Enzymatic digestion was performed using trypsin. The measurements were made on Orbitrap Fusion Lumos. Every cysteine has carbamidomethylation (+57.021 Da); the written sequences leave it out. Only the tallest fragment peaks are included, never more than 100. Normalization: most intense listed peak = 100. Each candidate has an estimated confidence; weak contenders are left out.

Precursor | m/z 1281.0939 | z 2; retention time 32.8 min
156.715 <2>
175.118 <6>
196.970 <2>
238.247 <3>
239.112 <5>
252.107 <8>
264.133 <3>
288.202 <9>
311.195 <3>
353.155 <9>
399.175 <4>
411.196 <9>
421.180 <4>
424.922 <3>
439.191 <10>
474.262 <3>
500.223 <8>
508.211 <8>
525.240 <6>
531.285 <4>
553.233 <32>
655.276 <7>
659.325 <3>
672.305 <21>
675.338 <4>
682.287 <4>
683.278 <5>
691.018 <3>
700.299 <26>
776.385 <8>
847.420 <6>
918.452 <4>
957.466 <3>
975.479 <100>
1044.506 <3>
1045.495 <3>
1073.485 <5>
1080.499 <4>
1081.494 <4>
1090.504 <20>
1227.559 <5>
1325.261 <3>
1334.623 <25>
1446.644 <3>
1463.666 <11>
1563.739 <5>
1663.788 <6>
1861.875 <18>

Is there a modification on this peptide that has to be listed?
Yes, report deamidation on N14.

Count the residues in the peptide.
Length: 25 residues.

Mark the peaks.
y1 = 175.118, y2 = 288.202, y4 = 474.262, y5 = 531.285, y7 = 675.338, y8 = 776.385, y9 = 847.420, y10 = 918.452, y11 = 975.479, y12 = 1090.504, y14 = 1334.623, y15 = 1463.666, y17 = 1663.788, y19 = 1861.875, b4 = 439.191, b5 = 553.233, b6 = 700.299, b11 = 1227.559, y11-H2O = 957.466, y12-NH3 = 1073.485, y15-NH3 = 1446.644, b4-H2O = 421.180, b6-H2O = 682.287, b6-NH3 = 683.278, b10-H2O = 1080.499, b10-NH3 = 1081.494, a4 = 411.196, a5 = 525.240, a6 = 672.305, int(TH) = 239.112, int(HN) = 252.107, int(THN) = 353.155, int(HNF) = 399.175, int(THNF) = 500.223

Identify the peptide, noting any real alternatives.
AETHNFPTTVEPFN(deam)GAATGSGGEIR
ID confidence: 99%

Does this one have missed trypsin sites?
The peptide contains none.

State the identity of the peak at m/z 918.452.
You are looking at y10 at m/z 918.452, which corresponds to the last 10 residues (AATGSGGEIR), charge 1+.